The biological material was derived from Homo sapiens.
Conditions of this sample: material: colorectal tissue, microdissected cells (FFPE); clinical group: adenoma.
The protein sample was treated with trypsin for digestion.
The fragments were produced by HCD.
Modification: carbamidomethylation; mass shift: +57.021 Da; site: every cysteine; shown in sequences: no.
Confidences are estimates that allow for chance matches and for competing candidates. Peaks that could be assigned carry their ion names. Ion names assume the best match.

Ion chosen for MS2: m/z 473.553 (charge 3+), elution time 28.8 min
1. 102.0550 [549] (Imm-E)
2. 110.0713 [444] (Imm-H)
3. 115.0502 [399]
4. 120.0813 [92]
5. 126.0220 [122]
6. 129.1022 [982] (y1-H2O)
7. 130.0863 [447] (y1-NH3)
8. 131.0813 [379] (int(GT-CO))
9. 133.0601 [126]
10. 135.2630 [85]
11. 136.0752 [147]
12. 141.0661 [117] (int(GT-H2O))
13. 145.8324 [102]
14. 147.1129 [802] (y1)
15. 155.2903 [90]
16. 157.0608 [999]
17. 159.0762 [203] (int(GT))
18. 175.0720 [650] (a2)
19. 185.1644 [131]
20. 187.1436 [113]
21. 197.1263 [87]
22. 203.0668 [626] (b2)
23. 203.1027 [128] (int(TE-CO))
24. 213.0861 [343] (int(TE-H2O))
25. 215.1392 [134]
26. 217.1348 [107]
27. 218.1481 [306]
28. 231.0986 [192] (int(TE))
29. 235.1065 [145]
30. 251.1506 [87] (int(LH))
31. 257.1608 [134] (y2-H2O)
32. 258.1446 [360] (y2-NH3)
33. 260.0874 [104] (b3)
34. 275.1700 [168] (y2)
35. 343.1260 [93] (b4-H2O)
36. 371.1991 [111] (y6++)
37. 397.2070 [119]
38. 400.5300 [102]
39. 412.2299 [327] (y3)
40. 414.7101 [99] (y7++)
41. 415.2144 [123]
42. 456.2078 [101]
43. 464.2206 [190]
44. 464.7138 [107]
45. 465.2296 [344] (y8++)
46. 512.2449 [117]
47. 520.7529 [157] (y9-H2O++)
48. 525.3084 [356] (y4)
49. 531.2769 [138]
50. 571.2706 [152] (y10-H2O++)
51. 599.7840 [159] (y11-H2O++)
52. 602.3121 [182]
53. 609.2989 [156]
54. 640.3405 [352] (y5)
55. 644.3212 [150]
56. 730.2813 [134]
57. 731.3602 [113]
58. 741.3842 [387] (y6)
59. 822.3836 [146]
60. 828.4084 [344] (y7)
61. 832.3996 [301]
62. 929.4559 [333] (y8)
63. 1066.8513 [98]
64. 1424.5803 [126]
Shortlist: {"SDGTETSTN(+0.98)LHQK": "99%"}
Intensity explained: 64%
Bonds covered: 10 of 12
Taxon: Homo sapiens
Observed mass: 1417.637 Da
Residues whose order the peaks leave open: S1-D2, T4-E5